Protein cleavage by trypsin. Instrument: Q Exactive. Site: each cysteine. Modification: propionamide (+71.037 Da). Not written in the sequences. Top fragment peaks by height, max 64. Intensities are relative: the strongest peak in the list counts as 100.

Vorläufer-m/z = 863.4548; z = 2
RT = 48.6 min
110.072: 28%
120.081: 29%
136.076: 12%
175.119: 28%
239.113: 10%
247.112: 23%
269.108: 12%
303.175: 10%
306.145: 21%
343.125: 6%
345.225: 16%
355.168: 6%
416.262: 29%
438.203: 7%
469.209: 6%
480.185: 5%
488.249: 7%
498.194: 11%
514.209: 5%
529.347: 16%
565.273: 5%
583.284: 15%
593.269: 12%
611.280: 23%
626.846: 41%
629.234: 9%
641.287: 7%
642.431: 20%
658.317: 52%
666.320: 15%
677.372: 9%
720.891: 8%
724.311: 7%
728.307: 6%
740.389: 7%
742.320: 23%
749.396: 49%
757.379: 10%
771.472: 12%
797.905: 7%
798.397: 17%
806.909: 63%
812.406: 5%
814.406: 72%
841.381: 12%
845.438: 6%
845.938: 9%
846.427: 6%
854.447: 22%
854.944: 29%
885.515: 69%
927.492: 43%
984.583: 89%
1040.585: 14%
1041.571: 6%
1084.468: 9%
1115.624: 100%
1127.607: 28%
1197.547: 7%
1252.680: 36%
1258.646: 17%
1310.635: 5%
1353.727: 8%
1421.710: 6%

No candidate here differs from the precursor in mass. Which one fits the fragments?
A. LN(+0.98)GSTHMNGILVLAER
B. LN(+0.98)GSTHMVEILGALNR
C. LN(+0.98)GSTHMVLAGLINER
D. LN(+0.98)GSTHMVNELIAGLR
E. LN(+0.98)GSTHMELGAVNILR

The answer is D. Matched b and y ion counts: 12 for A, 14 for B, 14 for C, 22 for D and 12 for E.

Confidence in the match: very high, 99%
Labelled peaks: y1 at 175.119, y3 at 345.225, y4 at 416.262, y5 at 529.347, y6 at 642.431, y7 at 771.472, y8 at 885.515, y9 at 984.583, y10 at 1115.624, y11 at 1252.680, y11^2+ at 626.846, y12 at 1353.727, y12^2+ at 677.372, y13^2+ at 720.891, y14^2+ at 749.396, y15^2+ at 806.909, b6 at 611.280, b7 at 742.320, b8 at 841.381, b10 at 1084.468, b11 at 1197.547, b12 at 1310.635, y14-18^2+ at 740.389, y15-18^2+ at 797.905, y15-17^2+ at 798.397, b6-18 at 593.269, b7-18 at 724.311, b9-18^2+ at 469.209, a6 at 583.284, prec-18^2+ at 854.447, prec-17^2+ at 854.944, int TH at 239.113, int HM at 269.108, H immonium at 110.072